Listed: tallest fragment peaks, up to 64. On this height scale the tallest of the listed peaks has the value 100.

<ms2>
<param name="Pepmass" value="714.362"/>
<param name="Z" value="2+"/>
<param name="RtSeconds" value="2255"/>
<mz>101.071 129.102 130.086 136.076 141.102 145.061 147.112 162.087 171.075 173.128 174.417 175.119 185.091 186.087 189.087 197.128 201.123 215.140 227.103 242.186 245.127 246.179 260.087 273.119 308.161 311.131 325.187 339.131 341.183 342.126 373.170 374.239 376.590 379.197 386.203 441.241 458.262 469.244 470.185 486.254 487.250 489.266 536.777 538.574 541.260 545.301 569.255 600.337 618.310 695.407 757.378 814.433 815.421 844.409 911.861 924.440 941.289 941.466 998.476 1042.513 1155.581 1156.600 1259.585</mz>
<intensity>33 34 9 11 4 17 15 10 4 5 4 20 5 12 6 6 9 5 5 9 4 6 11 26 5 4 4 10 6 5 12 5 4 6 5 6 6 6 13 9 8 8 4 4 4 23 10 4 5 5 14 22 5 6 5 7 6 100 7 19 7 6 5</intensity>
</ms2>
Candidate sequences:
1. SGQLTPSPDEQIR - 99%
Modified residues: none
Calculated mass: 1426.7052 Da
Matched intensity: 52%
Bond coverage: 8 of 12
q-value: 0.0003
Precursor neutral mass: 1426.709 Da
Order not fixed by the main ion series: S1-G2, P8-D9, E10-I12
Labelled peaks: [(941.47, "y(8)"), (101.07, "imm. Q"), (273.12, "b(3)"), (545.30, "y(4)"), (175.12, "y(1)"), (1042.51, "y(9)"), (145.06, "b(2)"), (757.38, "y(6)"), (470.19, "internal PDEQ"), (186.09, "internal GQ"), (487.25, "b(5)"), (924.44, "y(8)-NH3"), (844.41, "y(7)"), (469.24, "b(5)-H2O"), (197.13, "internal LT-H2O"), (379.20, "y(6)++"), (386.20, "b(4)"), (185.09, "internal PS"), (342.13, "internal PDE"), (215.14, "internal LT"), (245.13, "a(3)")]

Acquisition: Proteins were proteolysed with trypsin. Fragmentation by HCD; spectra measured on Q Exactive.